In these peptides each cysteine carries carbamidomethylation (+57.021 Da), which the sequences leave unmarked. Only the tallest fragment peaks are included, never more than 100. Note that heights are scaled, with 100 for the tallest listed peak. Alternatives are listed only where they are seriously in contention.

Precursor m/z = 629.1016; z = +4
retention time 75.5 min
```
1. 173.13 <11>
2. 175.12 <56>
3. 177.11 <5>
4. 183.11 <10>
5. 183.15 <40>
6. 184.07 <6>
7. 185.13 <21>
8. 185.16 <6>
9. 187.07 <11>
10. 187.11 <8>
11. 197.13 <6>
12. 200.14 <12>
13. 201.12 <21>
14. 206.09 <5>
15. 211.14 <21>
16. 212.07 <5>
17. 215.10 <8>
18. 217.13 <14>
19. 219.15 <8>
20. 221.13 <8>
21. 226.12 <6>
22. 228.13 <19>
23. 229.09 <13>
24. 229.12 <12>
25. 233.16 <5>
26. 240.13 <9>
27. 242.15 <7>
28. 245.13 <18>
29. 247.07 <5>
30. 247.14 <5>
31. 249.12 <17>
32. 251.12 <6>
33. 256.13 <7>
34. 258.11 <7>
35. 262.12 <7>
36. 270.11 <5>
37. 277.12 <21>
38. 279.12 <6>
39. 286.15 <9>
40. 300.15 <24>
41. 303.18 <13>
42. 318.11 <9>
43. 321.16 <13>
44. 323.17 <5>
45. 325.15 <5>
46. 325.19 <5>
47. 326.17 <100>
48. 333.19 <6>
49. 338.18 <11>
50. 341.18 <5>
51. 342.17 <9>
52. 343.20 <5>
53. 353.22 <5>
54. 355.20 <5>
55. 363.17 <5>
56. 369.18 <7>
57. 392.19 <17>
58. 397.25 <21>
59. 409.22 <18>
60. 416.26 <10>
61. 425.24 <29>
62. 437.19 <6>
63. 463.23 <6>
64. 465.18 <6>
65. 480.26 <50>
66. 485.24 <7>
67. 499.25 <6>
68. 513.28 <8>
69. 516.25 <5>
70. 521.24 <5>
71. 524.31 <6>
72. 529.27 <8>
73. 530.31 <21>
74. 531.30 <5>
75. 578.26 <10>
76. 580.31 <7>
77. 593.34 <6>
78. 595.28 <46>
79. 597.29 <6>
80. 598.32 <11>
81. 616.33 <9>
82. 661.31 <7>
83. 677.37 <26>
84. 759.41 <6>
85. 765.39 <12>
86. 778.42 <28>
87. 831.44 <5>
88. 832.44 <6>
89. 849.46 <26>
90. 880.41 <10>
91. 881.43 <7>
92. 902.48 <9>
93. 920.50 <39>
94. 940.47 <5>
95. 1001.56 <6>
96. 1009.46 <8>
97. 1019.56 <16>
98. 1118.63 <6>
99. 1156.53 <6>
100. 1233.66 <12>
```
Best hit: LAGTSSVINNLPLDVVAATFNLQR (confidence 0.99)
Monoisotopic mass: 2512.3649 Da
Precursor error: +4.9 ppm
Bonds covered: 15 of 23
Neutral mass: 2512.377 Da
Order not fixed by the main ion series: L1-A2, S5-V7, I8-L13
Annotated peaks:
175.12: y1 +R
303.18: y2 +Q
416.26: y3 +L
530.31: y4 +N
677.37: y5 +F
778.42: y6 +T
849.46: y7 +A
920.50: y8 +A
1019.56: y9 +V
1118.63: y10 +V
1233.66: y11 +D
185.13: b2 +LA
242.15: b3 +G
343.20: b4 +T
616.33: b7 +SSV
286.15: y2-NH3
513.28: y4-NH3
831.44: y7-H2O
902.48: y8-H2O
1001.56: y9-H2O
325.19: b4-H2O
499.25: b6-H2O
598.32: b7-H2O
940.47: b10-NH3
326.17: int(PLD)
342.17: int(INN)
363.17: int(TFN)
425.24: int(PLDV)
524.31: int(PLDVV)

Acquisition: Proteolysis was carried out with trypsin. Fragmentation by HCD.